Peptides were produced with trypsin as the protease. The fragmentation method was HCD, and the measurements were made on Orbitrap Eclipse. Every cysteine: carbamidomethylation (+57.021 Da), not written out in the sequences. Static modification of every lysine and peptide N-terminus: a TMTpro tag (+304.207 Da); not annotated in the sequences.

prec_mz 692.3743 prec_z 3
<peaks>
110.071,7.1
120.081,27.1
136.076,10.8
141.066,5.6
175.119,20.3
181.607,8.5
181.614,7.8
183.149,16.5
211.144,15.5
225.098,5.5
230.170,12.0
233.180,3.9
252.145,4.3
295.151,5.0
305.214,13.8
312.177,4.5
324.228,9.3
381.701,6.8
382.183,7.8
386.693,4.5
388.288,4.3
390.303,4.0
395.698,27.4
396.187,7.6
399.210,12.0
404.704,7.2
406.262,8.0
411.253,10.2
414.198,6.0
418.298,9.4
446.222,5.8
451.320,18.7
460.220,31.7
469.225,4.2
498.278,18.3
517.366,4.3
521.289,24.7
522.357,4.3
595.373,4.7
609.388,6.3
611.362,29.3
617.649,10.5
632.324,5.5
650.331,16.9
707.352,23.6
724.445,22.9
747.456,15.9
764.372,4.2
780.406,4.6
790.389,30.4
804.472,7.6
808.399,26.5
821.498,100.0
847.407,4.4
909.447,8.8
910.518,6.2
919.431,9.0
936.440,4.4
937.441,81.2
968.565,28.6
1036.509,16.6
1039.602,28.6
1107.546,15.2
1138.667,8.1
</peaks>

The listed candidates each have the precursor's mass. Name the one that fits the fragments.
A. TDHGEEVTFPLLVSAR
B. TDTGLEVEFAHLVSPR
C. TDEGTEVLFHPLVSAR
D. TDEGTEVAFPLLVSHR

Answer: D, TDEGTEVAFPLLVSHR.

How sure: very strong, 99%
Labelled peaks: 175.119 = y1 | 312.177 = y2 | 399.210 = y3 | 498.278 = y4 | 611.362 = y5 | 724.445 = y6 | 821.498 = y7 | 411.253 = y7^2 | 968.565 = y8 | 1039.602 = y9 | 1138.667 = y10 | 406.262 = b1 | 521.289 = b2 | 650.331 = b3 | 707.352 = b4 | 808.399 = b5 | 937.441 = b6 | 1036.509 = b7 | 1107.546 = b8 | 295.151 = y2-NH3 | 382.183 = y3-NH3 | 804.472 = y7-NH3 | 632.324 = b3-H2O | 790.389 = b5-H2O | 919.431 = b6-H2O | 780.406 = a5 | 909.447 = a6 | 183.149 = PL-CO internal | 211.144 = PL internal | 225.098 = SH internal | 324.228 = PLL internal | 110.071 = imm(H) | 120.081 = imm(F) | 305.214 = intact tag